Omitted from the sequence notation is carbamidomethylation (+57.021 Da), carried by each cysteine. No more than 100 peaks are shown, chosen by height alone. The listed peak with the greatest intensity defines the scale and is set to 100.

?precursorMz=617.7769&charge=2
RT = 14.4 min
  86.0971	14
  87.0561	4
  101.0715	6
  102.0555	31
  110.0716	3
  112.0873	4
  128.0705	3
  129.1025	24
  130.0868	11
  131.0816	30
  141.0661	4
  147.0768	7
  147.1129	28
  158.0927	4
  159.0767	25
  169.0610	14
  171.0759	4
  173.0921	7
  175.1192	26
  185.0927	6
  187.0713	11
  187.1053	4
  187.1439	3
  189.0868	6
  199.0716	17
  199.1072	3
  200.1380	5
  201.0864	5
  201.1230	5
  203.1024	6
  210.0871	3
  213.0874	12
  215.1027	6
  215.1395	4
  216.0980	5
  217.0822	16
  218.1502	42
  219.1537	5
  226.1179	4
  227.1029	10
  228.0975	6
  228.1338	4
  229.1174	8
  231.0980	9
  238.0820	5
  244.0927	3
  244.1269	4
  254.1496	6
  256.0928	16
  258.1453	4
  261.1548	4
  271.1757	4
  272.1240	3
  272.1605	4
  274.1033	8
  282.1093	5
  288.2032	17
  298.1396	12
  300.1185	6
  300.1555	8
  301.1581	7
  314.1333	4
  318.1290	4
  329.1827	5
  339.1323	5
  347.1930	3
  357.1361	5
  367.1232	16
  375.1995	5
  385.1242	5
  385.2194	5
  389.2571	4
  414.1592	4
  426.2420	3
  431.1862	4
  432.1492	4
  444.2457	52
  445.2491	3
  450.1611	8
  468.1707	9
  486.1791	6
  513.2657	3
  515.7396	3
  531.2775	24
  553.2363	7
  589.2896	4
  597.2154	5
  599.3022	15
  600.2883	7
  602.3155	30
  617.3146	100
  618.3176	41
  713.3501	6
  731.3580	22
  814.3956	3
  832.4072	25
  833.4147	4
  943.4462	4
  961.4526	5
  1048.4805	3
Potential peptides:
  EGSETEASPEAK | 99%
Modifications: none; Elemental formula: C49H79N13O24; Monoisotopic mass: 1233.5361 Da; Precursor error: +2.6 ppm; Matched intensity: 53%; Bond coverage: 10 of 11; Protein: MS Related Protein (msrp-2, O44898); Position in protein: 66-77; Organism: Caenorhabditis elegans; Precursor neutral mass: 1233.539 Da
Matched peaks:
* 102.0555 = a1
* 129.1025 = y1-H2O
* 130.0868 = y1-NH3
* 147.1129 = y1
* 159.0767 = a2
* 169.0610 = b2-H2O
* 173.0921 = EA-CO internal
* 185.0927 = SP internal
* 187.0713 = b2
* 189.0868 = SE-CO internal
* 199.0716 = SE-H2O internal
* 199.1072 = PE-CO internal
* 200.1380 = y2-H2O
* 201.0864 = EA internal
* 201.1230 = y2-NH3
* 203.1024 = ET-CO internal
* 213.0874 = ET-H2O internal
* 217.0822 = SE internal
* 218.1502 = y2
* 219.1537 = y2 iso1
* 227.1029 = PE internal
* 231.0980 = ET internal
* 256.0928 = b3-H2O
* 274.1033 = b3
* 298.1396 = PEA internal
* 300.1185 = SET-H2O internal
* 314.1333 = SPE internal
* 318.1290 = SET internal
* 329.1827 = y3-H2O
* 347.1930 = y3
* 444.2457 = y4
* 445.2491 = y4 iso1
* 486.1791 = b5-H2O
* 513.2657 = y5-H2O
* 515.7396 = y10-H2O++
* 531.2775 = y5
* 602.3155 = y6
* 713.3501 = y7-H2O
* 731.3580 = y7
* 814.3956 = y8-H2O
* 832.4072 = y8
* 833.4147 = y8 iso1
* 943.4462 = y9-H2O
* 961.4526 = y9
* 1048.4805 = y10

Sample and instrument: Species listed for the study: Caenorhabditis elegans and Homo sapiens. Protein digestion was performed with trypsin. Instrument and fragmentation method: Q Exactive HF, HCD.